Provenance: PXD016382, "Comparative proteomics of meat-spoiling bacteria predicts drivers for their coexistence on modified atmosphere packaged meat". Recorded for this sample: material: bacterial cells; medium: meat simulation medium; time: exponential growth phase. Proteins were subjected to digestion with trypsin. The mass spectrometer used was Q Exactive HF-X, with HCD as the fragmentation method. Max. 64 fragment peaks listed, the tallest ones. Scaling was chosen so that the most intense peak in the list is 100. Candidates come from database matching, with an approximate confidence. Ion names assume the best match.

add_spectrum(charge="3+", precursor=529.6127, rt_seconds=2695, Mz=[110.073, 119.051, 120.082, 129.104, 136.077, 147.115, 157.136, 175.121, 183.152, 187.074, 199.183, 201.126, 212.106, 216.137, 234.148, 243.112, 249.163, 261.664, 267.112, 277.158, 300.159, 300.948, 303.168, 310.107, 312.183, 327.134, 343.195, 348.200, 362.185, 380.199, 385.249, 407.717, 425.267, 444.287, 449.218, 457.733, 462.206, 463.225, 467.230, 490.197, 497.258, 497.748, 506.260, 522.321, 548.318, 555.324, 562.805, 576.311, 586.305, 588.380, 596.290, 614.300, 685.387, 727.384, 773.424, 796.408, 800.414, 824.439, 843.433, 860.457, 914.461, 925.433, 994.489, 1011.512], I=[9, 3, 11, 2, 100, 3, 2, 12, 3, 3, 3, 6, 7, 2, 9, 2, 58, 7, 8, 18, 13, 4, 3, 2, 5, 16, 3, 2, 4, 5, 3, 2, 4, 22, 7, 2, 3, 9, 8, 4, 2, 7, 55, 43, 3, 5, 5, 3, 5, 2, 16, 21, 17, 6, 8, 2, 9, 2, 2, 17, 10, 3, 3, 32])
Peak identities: 175.121 -> y(1) +R, 312.183 -> y(2) +H, 425.267 -> y(3) +I, 522.321 -> y(4) +P, 261.664 -> y(4)^2, 685.387 -> y(5) +Y, 343.195 -> y(5)^2, 800.414 -> y(6) +D, 914.461 -> y(7) +N, 457.733 -> y(7)^2, 1011.512 -> y(8) +P, 506.260 -> y(8)^2, 562.805 -> y(9)^2 +I, 277.158 -> b(2) +YL, 348.200 -> b(3) +A, 463.225 -> b(4) +D, 576.311 -> b(5) +I, 449.218 -> y(7)-NH3^2, 994.489 -> y(8)-NH3, 497.258 -> y(8)-H2O^2, 497.748 -> y(8)-NH3^2, 249.163 -> a(2), 548.318 -> a(5), 187.074 -> internal AD, 212.106 -> internal PN, 300.159 -> internal LAD, 327.134 -> internal PND, 490.197 -> internal PNDY, 110.073 -> immonium H, 136.077 -> immonium Y
Sequence: YLADIPNDYPIHR
ID confidence: 99%
Modifications: none
Formula: C73H107N19O21
Calculated mass: 1585.7889 Da
Precursor error: +17.2 ppm
Explained intensity: 70%
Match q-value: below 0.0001
Source protein: Aldo/keto reductase (KII88_07465, A0AB35G0I0)
Location: 234-246
Protein's organism: Leuconostoc gelidum
Observed mass: 1585.816 Da
Order not shown by the fragments: Y1-L2